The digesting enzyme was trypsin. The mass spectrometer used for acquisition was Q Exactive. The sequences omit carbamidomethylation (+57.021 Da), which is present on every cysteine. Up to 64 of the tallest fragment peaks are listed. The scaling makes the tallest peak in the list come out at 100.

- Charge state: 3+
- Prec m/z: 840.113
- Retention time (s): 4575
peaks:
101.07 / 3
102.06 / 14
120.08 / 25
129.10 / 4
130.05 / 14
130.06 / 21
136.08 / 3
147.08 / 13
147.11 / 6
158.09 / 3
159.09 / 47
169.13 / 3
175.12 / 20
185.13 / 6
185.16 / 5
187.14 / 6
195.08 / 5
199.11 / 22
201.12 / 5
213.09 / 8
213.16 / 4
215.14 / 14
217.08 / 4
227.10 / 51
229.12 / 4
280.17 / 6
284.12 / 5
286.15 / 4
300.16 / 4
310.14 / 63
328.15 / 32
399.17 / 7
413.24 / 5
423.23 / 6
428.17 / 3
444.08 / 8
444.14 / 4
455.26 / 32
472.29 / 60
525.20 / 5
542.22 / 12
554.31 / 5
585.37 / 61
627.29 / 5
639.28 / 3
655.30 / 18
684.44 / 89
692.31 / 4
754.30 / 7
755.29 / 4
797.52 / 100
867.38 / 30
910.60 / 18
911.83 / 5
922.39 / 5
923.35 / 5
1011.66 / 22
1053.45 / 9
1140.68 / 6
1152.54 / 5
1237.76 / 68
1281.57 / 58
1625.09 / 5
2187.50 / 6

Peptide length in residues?
Number of residues: 22.

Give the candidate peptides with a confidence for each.
IPESNNPDWVEPETILVIPSIR
Probability correct: 0.99

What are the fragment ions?
y1 +R (175.12), y4 +PSI (472.29), y5 +I (585.37), y6 +V (684.44), y7 +L (797.52), y8 +I (910.60), y9 +T (1011.66), y10 +E (1140.68), y11 +P (1237.76), b6 (655.30), b8 +PD (867.38), b9 +W (1053.45), b10 +V (1152.54), b11 +E (1281.57), y1-NH3 (158.09), y4-NH3 (455.26), internal LV-CO (185.16), internal TI-CO (187.14), internal PE-CO (199.11), internal SI (201.12), internal PD (213.09), internal LV (213.16), internal TI (215.14), internal ES (217.08), internal PE (227.10), internal VE (229.12), internal WV (286.15), internal PET-H2O (310.14), internal PET (328.15), internal PDW (399.17), internal PESN (428.17), internal PESNN (542.22), internal PETIL (554.31), internal PESNNP (639.28), immonium E (102.06), immonium W (159.09)

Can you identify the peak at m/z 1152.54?
The ion observed at m/z 1152.54 is b10. It represents the first 10 residues (IPESNNPDWV), charge 1+.

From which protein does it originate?
Membrane protein TmpB (FUT82_12895, A0AAE6IVN6, Treponema phagedenis), residues 333 to 354.

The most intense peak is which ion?
The peak at m/z 797.52 is the ion y7, which here means the last 7 residues (LVIPSIR), charge 1+.

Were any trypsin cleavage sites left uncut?
No missed sites.